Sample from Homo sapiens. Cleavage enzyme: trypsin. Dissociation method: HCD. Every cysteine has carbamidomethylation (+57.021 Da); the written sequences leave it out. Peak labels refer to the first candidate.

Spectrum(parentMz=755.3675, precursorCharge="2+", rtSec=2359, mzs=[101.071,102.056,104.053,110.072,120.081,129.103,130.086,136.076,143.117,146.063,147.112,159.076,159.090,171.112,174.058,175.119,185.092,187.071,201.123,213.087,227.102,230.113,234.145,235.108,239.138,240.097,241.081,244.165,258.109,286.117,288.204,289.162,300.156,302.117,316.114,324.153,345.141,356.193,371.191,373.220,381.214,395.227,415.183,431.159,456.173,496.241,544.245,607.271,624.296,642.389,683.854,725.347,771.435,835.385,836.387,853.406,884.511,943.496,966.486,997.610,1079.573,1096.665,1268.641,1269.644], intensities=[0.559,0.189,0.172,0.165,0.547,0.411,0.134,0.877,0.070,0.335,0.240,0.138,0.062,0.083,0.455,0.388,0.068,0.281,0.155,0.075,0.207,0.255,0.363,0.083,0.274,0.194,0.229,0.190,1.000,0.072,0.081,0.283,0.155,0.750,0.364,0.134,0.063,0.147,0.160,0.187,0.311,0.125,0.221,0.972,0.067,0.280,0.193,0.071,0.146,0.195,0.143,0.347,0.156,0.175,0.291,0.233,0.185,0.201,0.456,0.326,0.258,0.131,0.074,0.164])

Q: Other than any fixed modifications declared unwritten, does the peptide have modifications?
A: Yes. Mods: acetylation on the N-terminus.

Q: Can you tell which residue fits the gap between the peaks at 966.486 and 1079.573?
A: Gap 113.087: leucine or isoleucine (L/I), residue mass 113.084.

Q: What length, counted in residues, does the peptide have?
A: A total of 12 residues.

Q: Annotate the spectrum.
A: y1+ +K = 147.112, y2+ +S = 234.145, y3+ +F = 381.214, y4+ +D = 496.241, y5+ +Q = 624.296, y6+ +T = 725.347, y7+ +Q = 853.406, y8+ +L = 966.486, y9+ +L = 1079.573, b1+ +[Acetyl]-M = 174.058, b2+ +Q = 302.117, b3+ +E = 431.159, b4+ +L = 544.245, y1-H2O+ = 129.103, y1-NH3+ = 130.086, y5-NH3+ = 607.271, a1+ = 146.063, internal QT = 230.113, internal FS = 235.108, internal QE-H2O = 240.097, internal QE = 258.109, internal TQD = 345.141, internal QEL = 371.191, immonium Q = 101.071, immonium E = 102.056, immonium M = 104.053, immonium F = 120.081

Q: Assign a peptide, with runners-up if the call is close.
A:
* [Acetyl]-MQELLQTQDFSK: confident